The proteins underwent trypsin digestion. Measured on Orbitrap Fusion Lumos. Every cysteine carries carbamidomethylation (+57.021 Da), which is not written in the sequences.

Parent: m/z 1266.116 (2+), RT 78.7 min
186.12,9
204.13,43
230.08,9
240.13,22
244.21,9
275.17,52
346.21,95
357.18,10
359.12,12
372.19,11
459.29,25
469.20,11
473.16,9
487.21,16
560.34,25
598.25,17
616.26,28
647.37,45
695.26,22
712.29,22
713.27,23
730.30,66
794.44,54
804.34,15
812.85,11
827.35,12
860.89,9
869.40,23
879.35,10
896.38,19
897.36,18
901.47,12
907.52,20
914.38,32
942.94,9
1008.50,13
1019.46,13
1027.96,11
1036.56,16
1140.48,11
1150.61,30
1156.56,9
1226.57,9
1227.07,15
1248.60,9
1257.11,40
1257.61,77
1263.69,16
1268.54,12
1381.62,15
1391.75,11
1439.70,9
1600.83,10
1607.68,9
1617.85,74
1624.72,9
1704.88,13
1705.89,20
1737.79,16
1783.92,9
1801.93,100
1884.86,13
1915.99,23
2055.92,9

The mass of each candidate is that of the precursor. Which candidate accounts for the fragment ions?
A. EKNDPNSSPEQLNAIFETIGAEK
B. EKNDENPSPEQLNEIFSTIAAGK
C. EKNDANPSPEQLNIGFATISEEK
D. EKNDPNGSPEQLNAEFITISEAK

B, which is EKNDENPSPEQLNEIFSTIAAGK.

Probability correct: 0.99
Marked peaks: {"y2-18": 186.12, "y2": 204.13, "internal-ND": 230.08, "b2-18": 240.13, "y3": 275.17, "y4": 346.21, "internal-LNE": 357.18, "internal-NDE": 359.12, "b3": 372.19, "y5": 459.29, "b4-18": 469.20, "internal-NDEN": 473.16, "b4": 487.21, "y6": 560.34, "b5-18": 598.25, "b5": 616.26, "y7": 647.37, "b6-18": 712.29, "b6-17": 713.27, "b6": 730.30, "y8": 794.44, "b14-17(2+)": 804.34, "b14(2+)": 812.85, "b7": 827.35, "b15-17(2+)": 860.89, "b15(2+)": 869.40, "b8-18": 896.38, "b8-17": 897.36, "y17(2+)": 901.47, "y9": 907.52, "b8": 914.38, "b16(2+)": 942.94, "b18-18(2+)": 1027.96, "y10": 1036.56, "b10": 1140.48, "y11": 1150.61, "parent-18(2+)": 1257.11, "parent-17(2+)": 1257.61, "y12": 1263.69, "b11": 1268.54, "b12": 1381.62, "y13": 1391.75, "y15-17": 1600.83, "b14-17": 1607.68, "y15": 1617.85, "b14": 1624.72, "y16": 1704.88, "y16 13C": 1705.89, "b15": 1737.79, "y17-18": 1783.92, "y17": 1801.93, "b16": 1884.86, "y18": 1915.99, "b18-17": 2055.92}